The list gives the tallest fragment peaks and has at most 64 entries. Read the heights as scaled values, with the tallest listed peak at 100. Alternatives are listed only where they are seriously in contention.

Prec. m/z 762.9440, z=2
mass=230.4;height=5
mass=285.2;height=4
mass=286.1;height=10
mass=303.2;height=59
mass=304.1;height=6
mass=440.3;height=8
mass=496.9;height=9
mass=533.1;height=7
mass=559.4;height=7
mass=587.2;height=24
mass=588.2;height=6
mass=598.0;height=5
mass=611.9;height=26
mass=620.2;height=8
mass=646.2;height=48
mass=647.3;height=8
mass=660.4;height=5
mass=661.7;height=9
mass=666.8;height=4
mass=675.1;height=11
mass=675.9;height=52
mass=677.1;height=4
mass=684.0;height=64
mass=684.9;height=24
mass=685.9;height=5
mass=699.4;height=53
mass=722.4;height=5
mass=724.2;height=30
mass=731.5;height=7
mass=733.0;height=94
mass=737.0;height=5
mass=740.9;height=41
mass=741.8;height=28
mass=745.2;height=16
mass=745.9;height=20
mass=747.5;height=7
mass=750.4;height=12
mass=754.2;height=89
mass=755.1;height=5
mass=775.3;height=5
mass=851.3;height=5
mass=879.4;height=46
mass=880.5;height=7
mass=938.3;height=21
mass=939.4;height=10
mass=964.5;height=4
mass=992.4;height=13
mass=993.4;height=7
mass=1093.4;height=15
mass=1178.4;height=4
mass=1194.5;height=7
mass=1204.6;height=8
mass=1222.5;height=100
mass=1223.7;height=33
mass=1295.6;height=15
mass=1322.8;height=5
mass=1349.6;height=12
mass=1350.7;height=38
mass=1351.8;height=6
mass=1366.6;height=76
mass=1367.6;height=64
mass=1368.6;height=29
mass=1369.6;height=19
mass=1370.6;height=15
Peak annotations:
* 1222.5 = b6
* 754.2 = prec-H2O^2
* 303.2 = y2
* 675.9 = b7^2
* 646.2 = y5
* 879.4 = b3
* 1350.7 = b7
* 1223.7 = b6 isotope
* 611.9 = b6^2
* 587.2 = b1
* 938.3 = y7
* 1093.4 = b5
* 992.4 = b4
* 750.4 = b2
* 939.4 = y7 isotope
* 286.1 = y2-NH3
* 496.9 = b4^2
* 647.3 = y5 isotope
* 1204.6 = b6-H2O
* 533.1 = y4
* 1194.5 = a6
* 880.5 = b3 isotope
* 993.4 = b4 isotope
* 559.4 = a1
* 1351.8 = b7 isotope
* 588.2 = b1 isotope
* 851.3 = a3
* 775.3 = y6
* 1322.8 = a7
* 722.4 = a2
* 964.5 = a4
* 285.2 = y2-H2O
Candidate: [TMT6plex]-K[TMT6plex]YEITEQR
P(correct): 99%
Calculated monoisotopic mass: 1523.8713 Da; Precursor mass error: +1.4 ppm; Matched intensity: 50%; Bond coverage: 7 of 7; Termini: one end was not made by the enzyme; Order not fixed by the main ion series: none

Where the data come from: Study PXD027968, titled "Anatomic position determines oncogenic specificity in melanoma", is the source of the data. Sample from Homo sapiens. Conditions of this sample: strain: WM3918; material: melanoma cells; genotype: CRKL overexpression; extract: anti-V5 immunoprecipitation; multiplexed groups: V5-tagged CRKL bait (6 replicates) and untagged CRKL control (5 replicates). The peptides come from proteins digested with trypsin. MS2 spectra: CID, acquired on Orbitrap Fusion Lumos. MS2 resolution: low (0.5 m/z tolerance).